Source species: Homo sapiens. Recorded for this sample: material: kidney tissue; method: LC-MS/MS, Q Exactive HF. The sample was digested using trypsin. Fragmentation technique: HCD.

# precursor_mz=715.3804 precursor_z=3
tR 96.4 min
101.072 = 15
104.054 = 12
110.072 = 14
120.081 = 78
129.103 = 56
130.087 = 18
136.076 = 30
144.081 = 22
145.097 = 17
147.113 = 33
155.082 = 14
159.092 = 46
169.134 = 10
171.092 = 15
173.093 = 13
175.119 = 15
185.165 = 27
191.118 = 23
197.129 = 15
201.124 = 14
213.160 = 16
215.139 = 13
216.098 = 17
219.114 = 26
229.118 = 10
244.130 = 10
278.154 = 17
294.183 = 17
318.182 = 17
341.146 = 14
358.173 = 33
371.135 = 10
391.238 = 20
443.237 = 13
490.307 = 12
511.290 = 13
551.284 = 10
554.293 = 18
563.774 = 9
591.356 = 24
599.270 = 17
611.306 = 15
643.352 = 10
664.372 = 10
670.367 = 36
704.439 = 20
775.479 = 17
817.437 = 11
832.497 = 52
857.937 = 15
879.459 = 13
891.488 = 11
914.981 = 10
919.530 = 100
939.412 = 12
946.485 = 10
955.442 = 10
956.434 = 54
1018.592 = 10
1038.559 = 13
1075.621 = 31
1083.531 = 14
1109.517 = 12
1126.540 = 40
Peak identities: 147.113 = y1, 278.154 = y2, 391.238 = y3, 490.307 = y4, 591.356 = y5, 704.439 = y6, 775.479 = y7, 832.497 = y8, 919.530 = y9, 1018.592 = y10, 1075.621 = y11, 358.173 = b3, 554.293 = b5, 956.434 = b9, 1126.540 = b11, 563.774 = b11²⁺, 129.103 = y1-H2O, 130.087 = y1-NH3, 341.146 = b3-NH3, 219.114 = b4-H2O²⁺, 939.412 = b9-NH3, 1109.517 = b11-NH3, 169.134 = internal PV-CO, 185.165 = internal VL-CO, 197.129 = internal PV, 201.124 = internal TV, 213.160 = internal VL, 215.139 = internal LT, 216.098 = internal SGA, 229.118 = internal DL, 244.130 = internal GVS, 599.270 = internal PVSAED, 104.054 = imm(M)
Shortlist:
* (carb)-KGEPVSAEDLGVSGALTVLMK 99%
Mods: carbamylation on the N-terminus; Formula: C92H158N24O32S; Explained intensity: 58%; Backbone bonds with an ion: 14 of 20; Species: Homo sapiens; Stretches of unproven order: K1-E3, P4-V5, S6-D9